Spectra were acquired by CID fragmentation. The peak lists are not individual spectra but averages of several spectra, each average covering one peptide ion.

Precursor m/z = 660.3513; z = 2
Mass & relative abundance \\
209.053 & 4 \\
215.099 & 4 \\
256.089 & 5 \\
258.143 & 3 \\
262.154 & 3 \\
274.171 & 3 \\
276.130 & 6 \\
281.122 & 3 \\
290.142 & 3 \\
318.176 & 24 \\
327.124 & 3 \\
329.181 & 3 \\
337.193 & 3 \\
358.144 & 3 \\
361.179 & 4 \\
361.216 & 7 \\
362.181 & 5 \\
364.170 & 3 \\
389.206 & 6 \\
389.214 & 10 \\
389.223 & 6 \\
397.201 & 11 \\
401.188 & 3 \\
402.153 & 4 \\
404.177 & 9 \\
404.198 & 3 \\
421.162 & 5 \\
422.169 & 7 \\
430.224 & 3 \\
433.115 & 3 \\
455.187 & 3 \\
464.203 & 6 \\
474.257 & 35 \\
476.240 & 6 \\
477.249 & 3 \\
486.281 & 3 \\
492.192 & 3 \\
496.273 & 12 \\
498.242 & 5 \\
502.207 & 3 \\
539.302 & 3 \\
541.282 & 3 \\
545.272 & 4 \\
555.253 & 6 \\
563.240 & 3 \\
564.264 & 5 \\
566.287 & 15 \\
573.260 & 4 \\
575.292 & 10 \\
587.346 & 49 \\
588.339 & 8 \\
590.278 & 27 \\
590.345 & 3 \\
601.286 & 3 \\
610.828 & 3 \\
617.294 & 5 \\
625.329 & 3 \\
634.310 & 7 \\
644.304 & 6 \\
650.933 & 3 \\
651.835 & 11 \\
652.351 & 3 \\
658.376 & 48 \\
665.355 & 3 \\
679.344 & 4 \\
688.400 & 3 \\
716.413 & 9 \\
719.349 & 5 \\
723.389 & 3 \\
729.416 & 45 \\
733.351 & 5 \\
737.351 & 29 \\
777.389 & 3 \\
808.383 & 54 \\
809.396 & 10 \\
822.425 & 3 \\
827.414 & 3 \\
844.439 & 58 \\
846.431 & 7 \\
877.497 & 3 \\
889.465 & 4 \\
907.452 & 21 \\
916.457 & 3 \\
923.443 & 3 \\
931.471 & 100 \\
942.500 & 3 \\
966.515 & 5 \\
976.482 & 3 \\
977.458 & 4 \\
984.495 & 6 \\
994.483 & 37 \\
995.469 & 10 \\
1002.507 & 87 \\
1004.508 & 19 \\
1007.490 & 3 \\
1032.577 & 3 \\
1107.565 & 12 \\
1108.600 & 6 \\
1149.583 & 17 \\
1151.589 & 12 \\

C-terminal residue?
Arginine, symbol R.

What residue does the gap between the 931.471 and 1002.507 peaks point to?
The spacing comes out at 71.036. That corresponds to alanine (A), residue mass 71.037.

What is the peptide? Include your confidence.
GLFASDAALLADR, 99%

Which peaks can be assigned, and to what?
290.142,y(2)
361.179,y(3)
474.257,y(4)
587.346,y(5)
658.376,y(6)
729.416,y(7)
844.439,y(8)
931.471,y(9)
1002.507,y(10)
1149.583,y(11)
575.292,y(11)^2
318.176,b(3)
389.214,b(4)
476.240,b(5)
733.351,b(8)
846.431,b(9)
827.414,y(8)-17
984.495,y(10)-18
566.287,y(11)-18^2
573.260,b(6)-18
644.304,b(7)-18
361.216,a(4)
651.835,p-17^2
421.162,internal FASD
477.249,b(5) 13C
588.339,y(5) 13C

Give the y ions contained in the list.
y2, y3, y4, y5, y6, y7, y8, y9, y10 and y11.

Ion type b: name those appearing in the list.
b3, b4, b5, b8 and b9.